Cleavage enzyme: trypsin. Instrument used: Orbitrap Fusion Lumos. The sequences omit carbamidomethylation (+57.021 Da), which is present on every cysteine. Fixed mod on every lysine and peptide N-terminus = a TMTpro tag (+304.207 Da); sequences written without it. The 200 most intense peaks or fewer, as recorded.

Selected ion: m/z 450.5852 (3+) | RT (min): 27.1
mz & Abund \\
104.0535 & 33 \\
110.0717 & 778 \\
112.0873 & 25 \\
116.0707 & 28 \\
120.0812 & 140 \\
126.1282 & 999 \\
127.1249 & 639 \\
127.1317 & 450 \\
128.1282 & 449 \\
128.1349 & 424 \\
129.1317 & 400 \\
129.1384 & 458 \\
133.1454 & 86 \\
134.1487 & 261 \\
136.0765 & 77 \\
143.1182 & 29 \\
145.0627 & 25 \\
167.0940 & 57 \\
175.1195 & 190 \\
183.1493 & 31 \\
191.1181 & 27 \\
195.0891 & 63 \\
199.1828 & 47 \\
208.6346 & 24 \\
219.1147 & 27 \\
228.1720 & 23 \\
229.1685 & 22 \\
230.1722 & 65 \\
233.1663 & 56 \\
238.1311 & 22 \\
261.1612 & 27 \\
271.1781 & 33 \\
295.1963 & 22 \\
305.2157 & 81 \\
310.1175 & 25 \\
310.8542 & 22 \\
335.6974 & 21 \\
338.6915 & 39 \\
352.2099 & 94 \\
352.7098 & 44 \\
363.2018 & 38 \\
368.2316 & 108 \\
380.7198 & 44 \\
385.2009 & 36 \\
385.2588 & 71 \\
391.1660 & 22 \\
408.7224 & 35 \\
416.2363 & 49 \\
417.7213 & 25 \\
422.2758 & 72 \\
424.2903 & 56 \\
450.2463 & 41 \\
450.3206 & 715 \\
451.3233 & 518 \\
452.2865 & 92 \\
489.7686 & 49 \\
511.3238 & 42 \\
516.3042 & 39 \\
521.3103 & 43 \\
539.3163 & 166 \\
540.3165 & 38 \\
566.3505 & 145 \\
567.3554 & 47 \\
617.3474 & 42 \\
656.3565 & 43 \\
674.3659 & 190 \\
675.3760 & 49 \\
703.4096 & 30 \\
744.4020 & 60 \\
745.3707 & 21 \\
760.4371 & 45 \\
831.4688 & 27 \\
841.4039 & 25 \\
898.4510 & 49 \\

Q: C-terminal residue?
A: It is arginine (R).

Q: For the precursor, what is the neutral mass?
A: The neutral mass is 1348.734 Da, from (m/z − 1.00728) × 3.

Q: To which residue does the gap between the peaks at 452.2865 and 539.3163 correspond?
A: Here the gap is 87.0298, a match for serine (S) with its residue mass of 87.0320.

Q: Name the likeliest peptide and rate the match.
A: FSHGTMPLR, very high

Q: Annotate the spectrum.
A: 175.12 y1, 385.26 y3, 516.30 y4, 617.35 y5, 674.37 y6, 898.45 y8, 452.29 b1, 539.32 b2, 338.69 b3^2, 417.72 b5^2, 271.18 y2-17, 368.23 y3-17, 656.36 y6-18, 521.31 b2-18, 408.72 b5-18^2, 424.29 a1, 511.32 a2, 675.38 precursor^2, 167.09 internal HG-28, 195.09 internal HG, 104.05 immonium M, 110.07 immonium H, 112.09 immonium R-17, 120.08 immonium F, 305.22 tag ion, 126.13 reporter ion, 127.12 reporter ion, 127.13 reporter ion, 128.13 reporter ion, 128.13 reporter ion, 129.13 reporter ion, 129.14 reporter ion, 133.15 reporter ion, 134.15 reporter ion, 540.32 b2 13C

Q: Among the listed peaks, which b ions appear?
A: b1, b2, b3 and b5.

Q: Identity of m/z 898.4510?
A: The peak at m/z 898.4510 is the ion y8, which here means the last 8 residues (SHGTMPLR), charge 1+.